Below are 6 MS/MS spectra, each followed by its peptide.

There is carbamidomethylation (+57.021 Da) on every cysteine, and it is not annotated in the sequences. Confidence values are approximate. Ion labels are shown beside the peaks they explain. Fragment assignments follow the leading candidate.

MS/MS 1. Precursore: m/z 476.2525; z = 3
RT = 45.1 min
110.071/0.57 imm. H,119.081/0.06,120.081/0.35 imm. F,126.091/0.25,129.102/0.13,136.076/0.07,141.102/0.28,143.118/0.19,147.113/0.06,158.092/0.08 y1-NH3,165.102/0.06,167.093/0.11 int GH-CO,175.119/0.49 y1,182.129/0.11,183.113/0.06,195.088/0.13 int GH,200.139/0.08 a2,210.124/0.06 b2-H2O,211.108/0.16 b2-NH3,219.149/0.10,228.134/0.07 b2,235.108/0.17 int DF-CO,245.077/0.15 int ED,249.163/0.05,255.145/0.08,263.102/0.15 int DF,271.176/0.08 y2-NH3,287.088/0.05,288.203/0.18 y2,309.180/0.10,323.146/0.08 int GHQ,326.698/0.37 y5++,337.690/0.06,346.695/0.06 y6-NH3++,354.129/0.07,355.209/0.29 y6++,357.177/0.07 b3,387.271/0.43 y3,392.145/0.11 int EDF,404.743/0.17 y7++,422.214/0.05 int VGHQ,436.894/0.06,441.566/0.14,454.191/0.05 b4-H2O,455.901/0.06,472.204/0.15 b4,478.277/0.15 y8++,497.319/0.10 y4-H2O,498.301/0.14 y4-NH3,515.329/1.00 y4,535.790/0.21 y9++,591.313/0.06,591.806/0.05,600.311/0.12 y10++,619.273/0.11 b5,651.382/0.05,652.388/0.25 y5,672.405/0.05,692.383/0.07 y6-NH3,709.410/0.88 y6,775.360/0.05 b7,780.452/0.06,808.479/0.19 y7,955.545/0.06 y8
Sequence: (ac)-GKEDFVGHQVLR
Confidence in the match: almost certain, 99%
Monoisotopic mass: 1425.7365 Da

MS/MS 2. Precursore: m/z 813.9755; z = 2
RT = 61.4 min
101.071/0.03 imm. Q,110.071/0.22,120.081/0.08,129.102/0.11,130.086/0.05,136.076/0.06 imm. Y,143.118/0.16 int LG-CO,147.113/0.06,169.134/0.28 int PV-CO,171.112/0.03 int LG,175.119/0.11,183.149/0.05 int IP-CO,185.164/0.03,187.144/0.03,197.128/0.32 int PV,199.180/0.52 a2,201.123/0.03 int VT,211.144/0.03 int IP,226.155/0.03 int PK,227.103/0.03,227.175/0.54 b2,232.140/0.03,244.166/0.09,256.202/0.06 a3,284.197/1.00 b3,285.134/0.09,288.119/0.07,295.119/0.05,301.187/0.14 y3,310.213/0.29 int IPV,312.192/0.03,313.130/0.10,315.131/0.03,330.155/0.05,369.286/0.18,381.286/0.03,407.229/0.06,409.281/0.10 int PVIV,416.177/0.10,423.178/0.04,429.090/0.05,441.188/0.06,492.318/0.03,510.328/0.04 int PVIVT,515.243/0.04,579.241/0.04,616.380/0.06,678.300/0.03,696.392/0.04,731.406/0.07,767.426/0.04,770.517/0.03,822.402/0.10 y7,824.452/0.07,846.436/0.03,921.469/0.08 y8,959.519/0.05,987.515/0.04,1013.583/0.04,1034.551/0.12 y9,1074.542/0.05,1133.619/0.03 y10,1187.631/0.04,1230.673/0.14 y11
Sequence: ILGIPVIVTEQYPKG
Confidence in the match: almost certain, 99%
Monoisotopic mass: 1625.9392 Da

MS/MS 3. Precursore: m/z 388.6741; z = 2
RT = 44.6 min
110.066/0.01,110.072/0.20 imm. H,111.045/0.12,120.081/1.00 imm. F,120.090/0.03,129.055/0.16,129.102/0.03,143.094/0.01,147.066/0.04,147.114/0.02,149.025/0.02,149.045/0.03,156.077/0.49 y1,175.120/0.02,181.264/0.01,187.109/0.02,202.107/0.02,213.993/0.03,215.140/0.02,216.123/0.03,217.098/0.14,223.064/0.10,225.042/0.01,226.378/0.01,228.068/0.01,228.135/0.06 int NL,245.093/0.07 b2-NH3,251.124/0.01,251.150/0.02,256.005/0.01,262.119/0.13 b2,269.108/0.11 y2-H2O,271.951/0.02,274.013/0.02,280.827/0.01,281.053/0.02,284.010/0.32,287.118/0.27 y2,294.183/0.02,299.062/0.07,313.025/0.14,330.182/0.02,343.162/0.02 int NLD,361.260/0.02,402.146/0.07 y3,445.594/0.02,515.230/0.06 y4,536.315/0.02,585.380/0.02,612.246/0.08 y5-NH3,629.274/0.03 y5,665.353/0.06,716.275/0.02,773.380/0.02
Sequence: FNLDMH
Confidence in the match: almost certain, 99%
Monoisotopic mass: 775.3323 Da

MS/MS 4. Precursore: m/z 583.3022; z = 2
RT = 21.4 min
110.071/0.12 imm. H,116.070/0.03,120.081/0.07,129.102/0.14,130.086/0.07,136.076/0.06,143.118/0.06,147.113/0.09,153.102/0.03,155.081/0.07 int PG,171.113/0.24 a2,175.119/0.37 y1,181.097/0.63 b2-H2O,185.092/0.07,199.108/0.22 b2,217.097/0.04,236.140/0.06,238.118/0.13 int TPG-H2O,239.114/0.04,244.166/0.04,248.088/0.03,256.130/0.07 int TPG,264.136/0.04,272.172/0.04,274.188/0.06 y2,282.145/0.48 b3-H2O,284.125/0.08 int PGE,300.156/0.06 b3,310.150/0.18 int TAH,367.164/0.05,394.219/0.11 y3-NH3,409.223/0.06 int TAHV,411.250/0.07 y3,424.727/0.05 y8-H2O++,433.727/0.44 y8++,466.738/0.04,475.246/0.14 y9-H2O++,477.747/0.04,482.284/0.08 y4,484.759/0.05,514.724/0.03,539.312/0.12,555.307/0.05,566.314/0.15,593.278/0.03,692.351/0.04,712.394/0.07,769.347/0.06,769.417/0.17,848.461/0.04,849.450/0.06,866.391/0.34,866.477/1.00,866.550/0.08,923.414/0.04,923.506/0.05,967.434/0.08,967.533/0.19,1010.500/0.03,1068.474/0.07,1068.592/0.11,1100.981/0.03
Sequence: PTTPGETAHVR
Confidence in the match: almost certain, 99%
Monoisotopic mass: 1164.5887 Da

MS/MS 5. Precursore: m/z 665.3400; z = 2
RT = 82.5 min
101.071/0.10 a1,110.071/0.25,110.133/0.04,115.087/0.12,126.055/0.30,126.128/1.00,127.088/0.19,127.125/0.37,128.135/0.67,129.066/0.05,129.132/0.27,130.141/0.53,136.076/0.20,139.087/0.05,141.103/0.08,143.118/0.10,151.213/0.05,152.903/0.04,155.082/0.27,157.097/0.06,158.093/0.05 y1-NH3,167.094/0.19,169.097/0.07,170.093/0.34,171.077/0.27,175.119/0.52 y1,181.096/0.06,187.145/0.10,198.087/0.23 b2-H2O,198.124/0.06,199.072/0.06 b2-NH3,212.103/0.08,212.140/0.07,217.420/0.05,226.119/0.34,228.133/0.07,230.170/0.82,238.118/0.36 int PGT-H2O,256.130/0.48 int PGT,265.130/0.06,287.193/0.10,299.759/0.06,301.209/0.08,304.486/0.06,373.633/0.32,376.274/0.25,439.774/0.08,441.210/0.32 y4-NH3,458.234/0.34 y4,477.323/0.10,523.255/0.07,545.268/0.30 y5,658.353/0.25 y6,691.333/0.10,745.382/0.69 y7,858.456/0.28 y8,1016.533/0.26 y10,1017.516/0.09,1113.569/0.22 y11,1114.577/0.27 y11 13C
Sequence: QSPGTLSLSPGER as its M+1 isotope
Confidence in the match: highly likely, 85%
Monoisotopic mass: 1327.6732 Da

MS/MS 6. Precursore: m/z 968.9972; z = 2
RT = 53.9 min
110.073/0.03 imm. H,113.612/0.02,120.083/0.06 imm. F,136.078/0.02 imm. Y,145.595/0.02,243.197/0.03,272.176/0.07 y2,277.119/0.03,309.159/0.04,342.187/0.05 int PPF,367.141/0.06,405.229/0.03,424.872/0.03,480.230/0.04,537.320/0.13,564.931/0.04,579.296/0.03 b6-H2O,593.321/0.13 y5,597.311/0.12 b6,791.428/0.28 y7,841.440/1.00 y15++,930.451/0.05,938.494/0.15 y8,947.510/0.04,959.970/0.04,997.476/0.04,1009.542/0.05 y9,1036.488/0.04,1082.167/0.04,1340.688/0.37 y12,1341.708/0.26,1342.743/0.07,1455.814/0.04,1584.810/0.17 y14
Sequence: PGTPPFPYAAFPTPSHPR
Confidence in the match: highly likely, 90%
Monoisotopic mass: 1935.9632 Da

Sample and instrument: Taxonomy: Homo sapiens. Fragmentation used: HCD.